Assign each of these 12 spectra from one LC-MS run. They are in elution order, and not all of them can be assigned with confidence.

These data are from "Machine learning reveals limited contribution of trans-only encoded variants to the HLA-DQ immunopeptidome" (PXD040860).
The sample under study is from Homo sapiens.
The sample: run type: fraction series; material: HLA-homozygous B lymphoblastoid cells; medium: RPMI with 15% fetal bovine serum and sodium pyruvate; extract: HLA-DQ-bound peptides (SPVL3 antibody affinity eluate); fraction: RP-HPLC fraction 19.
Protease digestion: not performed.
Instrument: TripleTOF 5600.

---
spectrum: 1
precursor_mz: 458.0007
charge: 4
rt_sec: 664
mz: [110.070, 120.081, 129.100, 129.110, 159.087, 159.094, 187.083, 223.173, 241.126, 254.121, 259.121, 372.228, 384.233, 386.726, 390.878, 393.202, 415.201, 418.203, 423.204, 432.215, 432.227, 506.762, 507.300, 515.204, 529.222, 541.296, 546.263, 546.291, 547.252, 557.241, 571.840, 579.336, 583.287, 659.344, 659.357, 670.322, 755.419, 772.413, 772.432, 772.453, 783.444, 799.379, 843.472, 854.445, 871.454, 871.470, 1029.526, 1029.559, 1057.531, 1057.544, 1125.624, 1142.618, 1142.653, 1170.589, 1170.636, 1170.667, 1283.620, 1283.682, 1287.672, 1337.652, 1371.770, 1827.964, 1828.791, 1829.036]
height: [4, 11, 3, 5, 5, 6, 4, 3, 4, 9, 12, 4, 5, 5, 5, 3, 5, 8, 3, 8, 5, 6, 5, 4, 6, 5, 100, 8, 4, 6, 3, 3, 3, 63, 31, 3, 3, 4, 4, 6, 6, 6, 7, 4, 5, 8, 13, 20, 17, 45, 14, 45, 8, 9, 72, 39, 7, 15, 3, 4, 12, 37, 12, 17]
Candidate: RTRKEEAWLLNREQ
Posterior probability: 90%
Interpreted peaks:
mz,ion
546.263,y4
1170.636,b9
659.344,y5
1057.544,b8
1029.559,y8
871.470,b7
432.215,y3
843.472,a7
159.094,imm W
506.762,y8-17^2+
384.233,LNR internal
386.726,y6^2+
415.201,y3-17
390.878,b9^3+
772.432,y6
241.126,b2-17
854.445,b7-17
755.419,y6-17

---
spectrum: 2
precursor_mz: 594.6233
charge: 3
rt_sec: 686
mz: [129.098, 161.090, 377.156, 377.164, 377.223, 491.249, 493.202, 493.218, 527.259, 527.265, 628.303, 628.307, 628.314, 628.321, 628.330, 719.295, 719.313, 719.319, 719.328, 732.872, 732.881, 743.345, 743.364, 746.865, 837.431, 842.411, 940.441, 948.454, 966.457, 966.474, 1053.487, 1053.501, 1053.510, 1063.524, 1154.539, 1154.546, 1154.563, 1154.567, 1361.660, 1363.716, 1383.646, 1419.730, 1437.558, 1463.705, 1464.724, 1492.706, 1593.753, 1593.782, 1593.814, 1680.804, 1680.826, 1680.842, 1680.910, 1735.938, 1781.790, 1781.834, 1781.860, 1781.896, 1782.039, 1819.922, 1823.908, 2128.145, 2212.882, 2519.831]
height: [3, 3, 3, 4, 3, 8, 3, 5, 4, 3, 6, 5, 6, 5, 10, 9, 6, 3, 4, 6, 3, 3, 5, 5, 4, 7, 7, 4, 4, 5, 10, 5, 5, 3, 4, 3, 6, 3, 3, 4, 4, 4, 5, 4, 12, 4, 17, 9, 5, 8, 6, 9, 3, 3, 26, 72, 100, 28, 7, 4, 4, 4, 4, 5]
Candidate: TSEGVRYFVDHNTRT
Posterior probability: 90%
Interpreted peaks:
mz,ion
1781.860,p
1464.724,y12
1593.782,y13
491.249,y4
1680.804,y14
940.441,b8
842.411,y7
732.872,y12^2+
628.314,y5
161.090,a2
743.345,y6
1154.546,b10

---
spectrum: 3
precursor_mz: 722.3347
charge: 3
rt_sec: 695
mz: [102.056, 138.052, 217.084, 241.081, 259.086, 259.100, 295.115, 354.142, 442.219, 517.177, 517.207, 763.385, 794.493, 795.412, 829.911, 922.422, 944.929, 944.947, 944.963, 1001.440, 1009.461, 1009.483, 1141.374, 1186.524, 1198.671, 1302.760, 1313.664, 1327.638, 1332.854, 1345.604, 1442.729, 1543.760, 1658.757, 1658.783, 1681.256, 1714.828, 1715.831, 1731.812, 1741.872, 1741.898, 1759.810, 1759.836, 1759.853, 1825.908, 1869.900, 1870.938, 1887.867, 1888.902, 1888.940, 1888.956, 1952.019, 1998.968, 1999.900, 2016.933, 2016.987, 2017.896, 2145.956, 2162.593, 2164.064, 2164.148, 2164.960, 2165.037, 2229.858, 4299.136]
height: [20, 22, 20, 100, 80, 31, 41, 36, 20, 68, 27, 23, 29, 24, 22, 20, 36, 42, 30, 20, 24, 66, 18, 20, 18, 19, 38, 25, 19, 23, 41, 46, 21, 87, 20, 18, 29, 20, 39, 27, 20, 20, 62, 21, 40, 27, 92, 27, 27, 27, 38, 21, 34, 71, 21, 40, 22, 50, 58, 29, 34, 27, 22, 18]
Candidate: KKSLLSHEFQDETDTEEE
Posterior probability: 99%
Interpreted peaks:
mz,ion
1658.783,b14
1759.853,b15
1543.760,b13
944.947,b16^2+
1442.729,b12
2017.896,b17
1741.872,b15-18
1313.664,b11
354.142,SHE internal
1999.900,b17-18
794.493,b7
1888.902,b16
1009.461,b17^2+
763.385,b13-18^2+
829.911,b14^2+
102.056,imm E
1198.671,b10

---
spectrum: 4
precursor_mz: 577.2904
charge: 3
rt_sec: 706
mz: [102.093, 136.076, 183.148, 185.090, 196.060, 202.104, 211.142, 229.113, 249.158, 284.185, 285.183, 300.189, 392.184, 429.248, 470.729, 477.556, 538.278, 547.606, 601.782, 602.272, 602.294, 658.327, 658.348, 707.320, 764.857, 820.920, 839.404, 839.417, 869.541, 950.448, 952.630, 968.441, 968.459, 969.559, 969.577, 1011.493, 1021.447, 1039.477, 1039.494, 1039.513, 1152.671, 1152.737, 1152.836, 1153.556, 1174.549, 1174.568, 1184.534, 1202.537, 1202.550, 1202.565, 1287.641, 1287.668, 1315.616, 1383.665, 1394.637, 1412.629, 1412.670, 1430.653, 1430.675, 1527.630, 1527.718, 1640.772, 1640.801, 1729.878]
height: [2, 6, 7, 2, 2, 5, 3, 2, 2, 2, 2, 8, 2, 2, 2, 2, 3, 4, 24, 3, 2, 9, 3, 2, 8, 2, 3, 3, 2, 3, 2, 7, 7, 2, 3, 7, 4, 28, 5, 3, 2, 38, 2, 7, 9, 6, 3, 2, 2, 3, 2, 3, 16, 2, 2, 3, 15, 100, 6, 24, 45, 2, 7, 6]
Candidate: KGSRHGSEEAYIDPIA
Posterior probability: 99%
Interpreted peaks:
mz,ion
1527.718,b14
601.782,b11^2+
1315.616,b12
1412.670,b13-18
658.327,b12^2+
300.189,y3
1011.493,a10
968.459,b9
1640.801,b15
1430.675,b13
1174.568,a11
136.076,imm Y
1039.494,b10
839.417,b8
1184.534,b11-18
950.448,b9-18
1287.641,a12
1202.550,b11
820.920,b15^2+
392.184,YID internal
707.320,b13-17^2+

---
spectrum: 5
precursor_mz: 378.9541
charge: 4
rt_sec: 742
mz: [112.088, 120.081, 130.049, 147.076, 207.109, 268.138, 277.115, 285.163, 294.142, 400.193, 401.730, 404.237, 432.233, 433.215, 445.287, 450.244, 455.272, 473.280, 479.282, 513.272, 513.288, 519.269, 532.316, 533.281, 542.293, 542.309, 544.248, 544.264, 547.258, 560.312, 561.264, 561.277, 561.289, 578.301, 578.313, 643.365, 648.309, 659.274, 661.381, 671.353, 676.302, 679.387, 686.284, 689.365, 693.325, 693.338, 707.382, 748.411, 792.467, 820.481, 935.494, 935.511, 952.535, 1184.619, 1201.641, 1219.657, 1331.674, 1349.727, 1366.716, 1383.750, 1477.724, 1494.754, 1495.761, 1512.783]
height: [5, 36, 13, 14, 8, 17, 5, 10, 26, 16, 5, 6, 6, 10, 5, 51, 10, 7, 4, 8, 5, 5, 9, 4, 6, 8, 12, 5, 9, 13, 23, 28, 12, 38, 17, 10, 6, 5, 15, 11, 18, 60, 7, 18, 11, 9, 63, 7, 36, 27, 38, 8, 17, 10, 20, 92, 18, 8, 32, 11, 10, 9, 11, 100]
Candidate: RKTSSFLDQRFQ
Posterior probability: 99%
Interpreted peaks:
mz,ion
1512.783,p
1219.657,b10
707.382,b6
679.387,a6
450.244,y3
578.301,y4
935.494,b8
120.081,imm F
1366.716,b11
561.277,y4-17
294.142,y2
1201.641,b10-18
689.365,b6-18
676.302,y5-17
400.193,DQR internal
147.076,y1
130.049,y1-17
560.312,b5
693.325,y5
455.272,b4-18
285.163,QR internal
433.215,y3-17
532.316,a5
547.258,DQRF internal
542.309,b5-18
513.272,LDQR internal
473.280,b4
432.233,y3-18
277.115,y2-17
401.730,b7-18^2+
445.287,a4
112.088,imm R-17

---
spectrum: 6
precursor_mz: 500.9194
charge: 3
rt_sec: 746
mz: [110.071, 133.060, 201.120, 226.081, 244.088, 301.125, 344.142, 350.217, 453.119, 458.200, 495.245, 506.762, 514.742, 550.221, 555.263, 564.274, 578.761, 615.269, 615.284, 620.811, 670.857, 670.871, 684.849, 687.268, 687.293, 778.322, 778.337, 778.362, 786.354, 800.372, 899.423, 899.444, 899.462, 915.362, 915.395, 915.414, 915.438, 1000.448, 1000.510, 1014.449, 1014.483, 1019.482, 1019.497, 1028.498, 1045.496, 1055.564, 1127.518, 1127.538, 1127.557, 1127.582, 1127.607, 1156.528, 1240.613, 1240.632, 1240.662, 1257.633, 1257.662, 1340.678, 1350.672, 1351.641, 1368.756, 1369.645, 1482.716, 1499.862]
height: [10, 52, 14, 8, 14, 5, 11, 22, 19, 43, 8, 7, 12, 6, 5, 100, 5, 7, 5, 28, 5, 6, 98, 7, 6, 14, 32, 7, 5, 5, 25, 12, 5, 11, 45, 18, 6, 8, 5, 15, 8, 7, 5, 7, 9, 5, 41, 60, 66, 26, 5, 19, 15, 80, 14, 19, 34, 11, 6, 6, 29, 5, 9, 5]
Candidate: IVHYRDDLDLQN
Posterior probability: 99%
Interpreted peaks:
mz,ion
564.274,b9^2+
684.849,b11^2+
1240.632,b10
1127.557,b9
133.060,y1
620.811,b10^2+
350.217,b3
244.088,y2-17
899.444,b7
344.142,DDL internal
110.071,imm H
495.245,p-17^3+
506.762,b8^2+
1351.641,b11-17
550.221,YRDD internal
1350.672,b11-18
555.263,b9-18^2+
1369.645,y11-18

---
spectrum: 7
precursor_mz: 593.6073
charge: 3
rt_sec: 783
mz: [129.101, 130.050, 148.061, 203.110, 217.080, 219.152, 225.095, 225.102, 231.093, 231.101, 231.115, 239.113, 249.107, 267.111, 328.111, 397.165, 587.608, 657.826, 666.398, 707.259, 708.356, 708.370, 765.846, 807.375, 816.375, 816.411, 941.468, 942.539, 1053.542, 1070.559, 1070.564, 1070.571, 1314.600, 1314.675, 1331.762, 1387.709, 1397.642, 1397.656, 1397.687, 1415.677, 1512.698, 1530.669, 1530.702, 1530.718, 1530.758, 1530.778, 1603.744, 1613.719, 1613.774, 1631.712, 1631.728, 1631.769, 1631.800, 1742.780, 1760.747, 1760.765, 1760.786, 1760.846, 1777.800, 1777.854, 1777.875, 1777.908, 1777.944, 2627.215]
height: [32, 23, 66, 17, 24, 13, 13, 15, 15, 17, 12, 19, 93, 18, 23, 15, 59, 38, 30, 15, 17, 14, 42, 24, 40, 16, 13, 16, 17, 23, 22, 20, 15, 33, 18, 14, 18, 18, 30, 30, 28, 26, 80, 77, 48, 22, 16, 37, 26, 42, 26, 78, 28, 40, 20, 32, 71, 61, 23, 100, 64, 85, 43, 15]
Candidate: KSLLSHEFQDETDTE
Posterior probability: 90%
Interpreted peaks:
mz,ion
249.107,y2
1530.702,b13
1631.769,b14
148.061,y1
587.608,p-18^3+
765.846,b13^2+
816.375,b14^2+
657.826,b11^2+
1613.719,b14-18
666.398,b6
1415.677,b12
1512.698,b13-18
807.375,b14-18^2+
130.050,y1-18
1070.564,b9
1397.656,b12-18
231.101,y2-18
708.356,b12^2+
1053.542,b9-17

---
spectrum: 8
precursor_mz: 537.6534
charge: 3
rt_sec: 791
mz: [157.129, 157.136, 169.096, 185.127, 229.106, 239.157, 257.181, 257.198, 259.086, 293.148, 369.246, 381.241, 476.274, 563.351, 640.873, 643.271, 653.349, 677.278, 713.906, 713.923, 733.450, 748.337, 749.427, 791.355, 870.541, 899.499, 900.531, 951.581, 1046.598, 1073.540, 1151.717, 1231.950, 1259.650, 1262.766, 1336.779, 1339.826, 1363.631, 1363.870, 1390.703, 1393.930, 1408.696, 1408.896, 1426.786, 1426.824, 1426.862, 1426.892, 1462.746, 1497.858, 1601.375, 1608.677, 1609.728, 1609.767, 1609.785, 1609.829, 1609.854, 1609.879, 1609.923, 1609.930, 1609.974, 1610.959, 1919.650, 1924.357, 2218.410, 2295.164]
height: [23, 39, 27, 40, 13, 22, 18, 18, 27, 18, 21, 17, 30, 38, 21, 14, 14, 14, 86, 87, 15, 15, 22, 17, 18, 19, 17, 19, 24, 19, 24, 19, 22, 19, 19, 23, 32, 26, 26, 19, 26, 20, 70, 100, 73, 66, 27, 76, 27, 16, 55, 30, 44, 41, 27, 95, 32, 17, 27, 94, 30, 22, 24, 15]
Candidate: not identified

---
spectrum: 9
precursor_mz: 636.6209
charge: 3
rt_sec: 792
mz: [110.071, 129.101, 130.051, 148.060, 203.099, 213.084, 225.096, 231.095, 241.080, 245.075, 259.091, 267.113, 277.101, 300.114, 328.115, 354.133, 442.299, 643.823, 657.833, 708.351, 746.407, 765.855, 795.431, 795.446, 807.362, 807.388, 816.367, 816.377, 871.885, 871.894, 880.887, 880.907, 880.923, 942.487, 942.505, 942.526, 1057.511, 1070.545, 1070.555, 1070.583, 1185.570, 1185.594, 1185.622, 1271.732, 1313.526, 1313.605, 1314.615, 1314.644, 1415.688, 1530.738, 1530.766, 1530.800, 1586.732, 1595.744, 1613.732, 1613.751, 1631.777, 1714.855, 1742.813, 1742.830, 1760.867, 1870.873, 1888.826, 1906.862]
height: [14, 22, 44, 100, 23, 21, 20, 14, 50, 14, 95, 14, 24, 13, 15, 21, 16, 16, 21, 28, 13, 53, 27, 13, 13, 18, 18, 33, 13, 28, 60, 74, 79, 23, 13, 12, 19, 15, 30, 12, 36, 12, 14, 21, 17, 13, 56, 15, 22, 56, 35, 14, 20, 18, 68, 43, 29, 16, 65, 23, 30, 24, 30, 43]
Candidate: KSLLSHEFQDETDTEE
Posterior probability: 99%
Interpreted peaks:
mz,ion
148.060,y1
259.091,y2-18
880.907,b15^2+
1742.813,b15-18
765.855,b13^2+
130.051,y1-18
1613.751,b14-18
816.377,b14^2+
1070.555,b9
1631.777,b14
708.351,b12^2+
871.894,b15-18^2+
795.431,b7
277.101,y2
1415.688,b12
657.833,b11^2+
807.388,b14-18^2+
442.299,b4
1314.644,b11
245.075,DE internal
110.071,imm H
942.505,b8
1185.594,b10

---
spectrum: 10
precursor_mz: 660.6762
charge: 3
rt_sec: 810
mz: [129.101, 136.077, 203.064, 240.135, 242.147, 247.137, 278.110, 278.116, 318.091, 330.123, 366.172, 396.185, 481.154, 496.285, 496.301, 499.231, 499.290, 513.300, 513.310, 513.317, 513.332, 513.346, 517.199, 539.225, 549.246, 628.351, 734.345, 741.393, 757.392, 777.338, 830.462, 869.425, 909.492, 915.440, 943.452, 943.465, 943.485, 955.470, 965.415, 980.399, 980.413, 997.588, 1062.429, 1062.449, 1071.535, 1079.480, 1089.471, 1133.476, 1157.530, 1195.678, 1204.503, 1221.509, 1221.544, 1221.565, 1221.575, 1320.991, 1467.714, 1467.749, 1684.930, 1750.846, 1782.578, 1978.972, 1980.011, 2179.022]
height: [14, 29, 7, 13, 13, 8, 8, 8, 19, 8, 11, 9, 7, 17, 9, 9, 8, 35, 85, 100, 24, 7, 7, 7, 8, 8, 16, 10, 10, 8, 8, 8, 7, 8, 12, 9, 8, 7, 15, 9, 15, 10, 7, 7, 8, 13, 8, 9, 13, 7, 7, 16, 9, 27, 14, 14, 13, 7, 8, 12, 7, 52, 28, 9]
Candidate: IDHNSKITQWEDPRLQ
Posterior probability: 90%
Interpreted peaks:
mz,ion
513.317,y4
1980.011,p
496.285,y4-17
734.345,b12^2+
1467.714,b12
366.172,b3
757.392,y6
943.465,y7
628.351,y5
549.246,b5-18
1071.535,y8
909.492,b8

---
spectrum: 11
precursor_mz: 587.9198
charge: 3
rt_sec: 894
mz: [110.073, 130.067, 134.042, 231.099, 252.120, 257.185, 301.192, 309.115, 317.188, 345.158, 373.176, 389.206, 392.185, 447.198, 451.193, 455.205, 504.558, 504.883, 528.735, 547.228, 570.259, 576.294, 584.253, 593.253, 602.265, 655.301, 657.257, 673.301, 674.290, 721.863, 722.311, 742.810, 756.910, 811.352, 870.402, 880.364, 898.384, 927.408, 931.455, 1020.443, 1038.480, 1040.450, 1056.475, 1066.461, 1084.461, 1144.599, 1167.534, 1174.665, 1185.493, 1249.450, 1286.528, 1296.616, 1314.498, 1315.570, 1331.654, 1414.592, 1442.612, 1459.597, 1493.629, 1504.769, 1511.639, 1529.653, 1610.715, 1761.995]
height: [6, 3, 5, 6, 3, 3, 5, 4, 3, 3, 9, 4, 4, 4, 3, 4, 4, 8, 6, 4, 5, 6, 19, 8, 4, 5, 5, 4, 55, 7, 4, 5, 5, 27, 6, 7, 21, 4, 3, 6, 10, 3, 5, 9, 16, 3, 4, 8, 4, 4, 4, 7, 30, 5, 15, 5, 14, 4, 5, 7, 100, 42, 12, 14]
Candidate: RTDWDHSWTEQSVD
Posterior probability: 99%
Interpreted peaks:
mz,ion
1511.639,b12-18
674.290,b5
1529.653,b12
811.352,b6
898.384,b7
584.253,b9-18^2+
1084.461,b8
1442.612,b11
1610.715,b13-18
1066.461,b8-18
373.176,b3
593.253,b9^2+
880.364,b7-18
110.073,imm H
231.099,TE internal
657.257,b5-17
1185.493,b9

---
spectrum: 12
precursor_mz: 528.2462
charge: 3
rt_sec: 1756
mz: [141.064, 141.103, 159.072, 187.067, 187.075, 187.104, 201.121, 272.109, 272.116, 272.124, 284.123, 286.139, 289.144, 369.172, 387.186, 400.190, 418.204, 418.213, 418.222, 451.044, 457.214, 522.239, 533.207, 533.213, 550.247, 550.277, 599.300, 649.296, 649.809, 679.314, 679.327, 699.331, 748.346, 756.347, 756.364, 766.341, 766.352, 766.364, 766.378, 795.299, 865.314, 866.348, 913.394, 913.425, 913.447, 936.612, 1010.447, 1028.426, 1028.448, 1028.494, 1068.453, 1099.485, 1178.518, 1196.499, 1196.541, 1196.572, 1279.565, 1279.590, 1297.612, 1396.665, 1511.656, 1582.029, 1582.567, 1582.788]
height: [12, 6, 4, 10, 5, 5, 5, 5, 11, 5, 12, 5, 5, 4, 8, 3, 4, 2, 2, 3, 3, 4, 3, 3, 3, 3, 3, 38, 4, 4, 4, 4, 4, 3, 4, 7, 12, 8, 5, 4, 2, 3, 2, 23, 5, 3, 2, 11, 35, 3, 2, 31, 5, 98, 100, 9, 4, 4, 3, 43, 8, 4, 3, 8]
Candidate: not identified